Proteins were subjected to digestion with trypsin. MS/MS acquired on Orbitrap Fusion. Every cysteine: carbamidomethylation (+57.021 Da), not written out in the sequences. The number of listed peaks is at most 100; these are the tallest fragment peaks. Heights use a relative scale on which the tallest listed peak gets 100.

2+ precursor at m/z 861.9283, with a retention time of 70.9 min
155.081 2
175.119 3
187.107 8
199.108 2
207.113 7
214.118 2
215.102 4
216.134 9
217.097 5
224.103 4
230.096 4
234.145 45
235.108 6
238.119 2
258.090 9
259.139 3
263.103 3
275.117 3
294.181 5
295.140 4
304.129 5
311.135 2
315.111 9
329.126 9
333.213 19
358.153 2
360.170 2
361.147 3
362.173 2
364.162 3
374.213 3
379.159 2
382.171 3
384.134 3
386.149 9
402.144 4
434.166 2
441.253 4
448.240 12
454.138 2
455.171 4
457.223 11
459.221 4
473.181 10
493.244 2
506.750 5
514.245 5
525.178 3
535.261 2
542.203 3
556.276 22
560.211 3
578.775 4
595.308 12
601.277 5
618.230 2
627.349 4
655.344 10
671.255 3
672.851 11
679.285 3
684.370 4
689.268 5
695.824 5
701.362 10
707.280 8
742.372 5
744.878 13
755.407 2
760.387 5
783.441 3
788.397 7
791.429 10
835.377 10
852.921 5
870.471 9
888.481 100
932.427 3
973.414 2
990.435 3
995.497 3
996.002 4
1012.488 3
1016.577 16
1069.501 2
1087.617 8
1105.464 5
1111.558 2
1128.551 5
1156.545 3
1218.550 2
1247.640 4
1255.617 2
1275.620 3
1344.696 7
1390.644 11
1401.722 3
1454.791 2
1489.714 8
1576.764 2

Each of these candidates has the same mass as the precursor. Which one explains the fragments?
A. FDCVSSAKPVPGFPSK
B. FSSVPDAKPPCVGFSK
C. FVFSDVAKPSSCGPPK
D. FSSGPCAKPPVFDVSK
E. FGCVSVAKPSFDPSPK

Candidate D. Matched fragment ions of the b and y series: 5 for A, 8 for B, 2 for C, 25 for D and 2 for E.

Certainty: 99%
Fragment assignments: [(155.081, "internal GP"), (187.107, "internal VS"), (207.113, "a2+"), (215.102, "internal DV"), (216.134, "y2-H2O+"), (217.097, "b2-H2O+"), (230.096, "internal PC-CO"), (234.145, "y2+"), (235.108, "b2+"), (258.090, "internal PC"), (263.103, "internal FD"), (294.181, "internal PPV"), (304.129, "b3-H2O+"), (315.111, "internal GPC"), (329.126, "internal PCA"), (333.213, "y3+"), (360.170, "internal CAK"), (361.147, "b4-H2O+"), (362.173, "internal VFD"), (379.159, "b4+"), (386.149, "internal GPCA"), (402.144, "internal SGPC"), (441.253, "internal PPVF"), (448.240, "y4+"), (457.223, "internal PCAK"), (459.221, "internal PVFD"), (556.276, "internal PPVFD"), (595.308, "y5+"), (618.230, "b6-H2O+"), (655.344, "internal PPVFDV"), (672.851, "y12++"), (679.285, "a7+"), (689.268, "b7-H2O+"), (695.824, "b13++"), (701.362, "y13++"), (707.280, "b7+"), (744.878, "y14++"), (788.397, "y15++"), (791.429, "y7+"), (835.377, "b8+"), (852.921, "precursor-H2O++"), (870.471, "y8-H2O+"), (888.481, "y8+"), (932.427, "b9+"), (1016.577, "y9+"), (1087.617, "y10+"), (1128.551, "b11+"), (1247.640, "y11+"), (1275.620, "b12+"), (1344.696, "y12+"), (1390.644, "b13+"), (1401.722, "y13+"), (1489.714, "b14+")]